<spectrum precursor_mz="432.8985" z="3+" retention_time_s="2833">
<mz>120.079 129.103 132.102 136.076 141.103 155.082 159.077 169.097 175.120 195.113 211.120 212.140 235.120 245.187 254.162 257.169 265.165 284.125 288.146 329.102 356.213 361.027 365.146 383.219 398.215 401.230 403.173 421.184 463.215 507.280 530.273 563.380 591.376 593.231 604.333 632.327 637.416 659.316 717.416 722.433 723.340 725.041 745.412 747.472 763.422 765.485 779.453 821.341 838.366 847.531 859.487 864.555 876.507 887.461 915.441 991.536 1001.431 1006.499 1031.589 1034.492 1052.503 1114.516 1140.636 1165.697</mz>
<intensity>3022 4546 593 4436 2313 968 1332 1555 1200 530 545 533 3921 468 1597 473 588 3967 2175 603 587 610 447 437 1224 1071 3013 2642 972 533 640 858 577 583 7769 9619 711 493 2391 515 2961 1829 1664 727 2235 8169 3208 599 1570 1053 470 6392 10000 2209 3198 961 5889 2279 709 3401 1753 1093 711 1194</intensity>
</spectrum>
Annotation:
876.507	y8+
632.327	PGSRPH internal
284.125	PAD internal
235.120	b2+
1034.492	b10-H2O+
779.453	y7+
915.441	b9+
403.173	b4-H2O+
421.184	b4+
288.146	b3-H2O+
1052.503	b10+
398.215	PGSR internal
991.536	y9+
132.102	y1+
722.433	y6+
859.487	y8-NH3+
245.187	y2+
Peptide call: HPADPGSRPHLI (confident, 99%)
Mods: none; Elemental formula: C57H89N19O16; Matched intensity: 38%; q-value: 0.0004; Taxon: Homo sapiens; Precursor neutral mass: 1295.674 Da; Order not fixed by the main ion series: H1-P2, S7-P9

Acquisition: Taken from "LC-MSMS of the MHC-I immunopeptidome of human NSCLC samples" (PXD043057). Taxonomy: Homo sapiens. Prep note: protease digestion skipped. Tandem mass spectra were obtained on orbitrap.